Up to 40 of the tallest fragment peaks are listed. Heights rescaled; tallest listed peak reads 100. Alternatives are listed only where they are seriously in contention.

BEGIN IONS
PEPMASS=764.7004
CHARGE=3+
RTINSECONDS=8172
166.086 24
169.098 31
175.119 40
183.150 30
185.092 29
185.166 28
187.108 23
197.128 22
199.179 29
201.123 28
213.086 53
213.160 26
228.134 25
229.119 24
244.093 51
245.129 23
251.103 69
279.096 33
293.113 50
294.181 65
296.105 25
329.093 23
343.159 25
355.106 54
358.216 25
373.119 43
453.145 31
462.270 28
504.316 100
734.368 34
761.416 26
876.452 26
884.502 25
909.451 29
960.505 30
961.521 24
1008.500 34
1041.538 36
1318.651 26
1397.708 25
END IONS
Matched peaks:
mz,ion
213.09,b2-H2O
294.18,y2
373.12,b3-H2O
453.15,int. C[+57.0215]YE
504.32,y4
734.37,y6
1041.54,y9
1397.71,y12
Matches:
  ETC[+57.0215]YEVLNELGLHN[+0.9840]DPLFK [highly likely]
Formula: C102H154N24O34S; Mass error: +0.6 ppm; Matched intensity: 28%; Order taken from the database: E1-L7, N8-L10, G11-H13, N14-D15, P16-L17, F18-K19

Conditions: Species of origin: Cupriavidus metallidurans CH34. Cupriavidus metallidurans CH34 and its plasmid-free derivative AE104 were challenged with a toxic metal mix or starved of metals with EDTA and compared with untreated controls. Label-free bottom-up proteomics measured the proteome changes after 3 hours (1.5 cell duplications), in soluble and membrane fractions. Recorded for this sample: medium: Tris-buffered mineral salt medium with sodium gluconate. Enzymatic digestion was performed using trypsin. Spectra were acquired by HCD fragmentation; the instrument was Orbitrap Exploris 480.